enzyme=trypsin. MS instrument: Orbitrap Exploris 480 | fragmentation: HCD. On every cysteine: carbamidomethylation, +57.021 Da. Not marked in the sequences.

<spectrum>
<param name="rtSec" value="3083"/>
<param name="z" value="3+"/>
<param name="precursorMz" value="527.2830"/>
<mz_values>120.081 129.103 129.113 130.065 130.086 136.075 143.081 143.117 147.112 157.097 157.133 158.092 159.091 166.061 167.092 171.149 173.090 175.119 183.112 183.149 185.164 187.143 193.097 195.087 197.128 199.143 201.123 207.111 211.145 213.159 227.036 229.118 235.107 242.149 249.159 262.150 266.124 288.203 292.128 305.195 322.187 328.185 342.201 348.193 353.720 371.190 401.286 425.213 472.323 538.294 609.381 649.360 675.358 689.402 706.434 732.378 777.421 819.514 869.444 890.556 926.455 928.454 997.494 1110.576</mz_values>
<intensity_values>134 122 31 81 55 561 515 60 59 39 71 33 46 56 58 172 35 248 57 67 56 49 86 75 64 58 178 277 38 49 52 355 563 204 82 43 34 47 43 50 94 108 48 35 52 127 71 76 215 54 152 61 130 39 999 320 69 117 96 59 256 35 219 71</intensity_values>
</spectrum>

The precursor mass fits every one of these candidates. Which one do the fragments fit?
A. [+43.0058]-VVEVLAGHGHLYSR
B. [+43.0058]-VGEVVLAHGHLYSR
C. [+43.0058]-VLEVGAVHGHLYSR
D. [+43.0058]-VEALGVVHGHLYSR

A, that is, [+43.0058]-VVEVLAGHGHLYSR.

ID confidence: highly likely, 85%
Marked peaks:
129.113	imm. R
136.075	imm. Y
143.081	b1
158.092	y1-NH3
175.119	y1
242.149	b2
262.150	y2
266.124	AGH internal
328.185	VEV internal
342.201	EVL internal
371.190	b3
425.213	y3
538.294	y4
675.358	y5
732.378	y6
869.444	y7
926.455	y8
997.494	y9
1110.576	y10